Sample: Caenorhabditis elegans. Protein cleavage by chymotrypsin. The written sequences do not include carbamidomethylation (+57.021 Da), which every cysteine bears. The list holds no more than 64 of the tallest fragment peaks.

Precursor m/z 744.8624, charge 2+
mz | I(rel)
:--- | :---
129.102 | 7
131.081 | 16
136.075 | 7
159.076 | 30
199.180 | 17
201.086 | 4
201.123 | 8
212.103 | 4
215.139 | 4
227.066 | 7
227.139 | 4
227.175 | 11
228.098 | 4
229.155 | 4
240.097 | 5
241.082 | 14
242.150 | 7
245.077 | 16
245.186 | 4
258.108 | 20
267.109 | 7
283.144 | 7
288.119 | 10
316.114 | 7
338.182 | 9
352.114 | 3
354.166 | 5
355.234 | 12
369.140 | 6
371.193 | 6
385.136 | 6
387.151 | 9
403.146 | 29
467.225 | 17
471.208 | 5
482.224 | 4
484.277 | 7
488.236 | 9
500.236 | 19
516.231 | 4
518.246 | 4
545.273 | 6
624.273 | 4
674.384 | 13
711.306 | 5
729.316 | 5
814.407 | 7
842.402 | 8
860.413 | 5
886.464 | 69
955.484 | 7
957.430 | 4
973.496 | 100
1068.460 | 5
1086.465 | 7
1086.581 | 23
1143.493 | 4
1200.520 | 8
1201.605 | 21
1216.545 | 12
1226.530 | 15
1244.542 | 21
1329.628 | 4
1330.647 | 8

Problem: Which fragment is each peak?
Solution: 245.19 y2, 674.38 y6, 886.46 y8, 973.50 y9, 1086.58 y10, 1201.61 y11, 1330.65 y12, 159.08 b2, 288.12 b3, 403.15 b4, 516.23 b5, 1086.47 b10, 1143.49 b11, 1244.54 b12, 227.18 y2-H2O, 955.48 y9-H2O, 385.14 b4-H2O, 1068.46 b10-H2O, 1226.53 b12-H2O, 131.08 a2, 488.24 a5, 1216.55 a12, 201.09 internal AE, 201.12 internal IS, 215.14 internal TI, 227.07 internal ED-H2O, 245.08 internal ED, 316.11 internal AED

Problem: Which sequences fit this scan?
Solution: SAEDISPDRDGTIL (confidence 99%)

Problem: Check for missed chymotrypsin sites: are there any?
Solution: No missed cleavages.

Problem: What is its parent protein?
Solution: peptidylprolyl isomerase (fkb-6, O45418), residues 121 to 134.

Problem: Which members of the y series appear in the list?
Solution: y2, y6, y8, y9, y10, y11 and y12.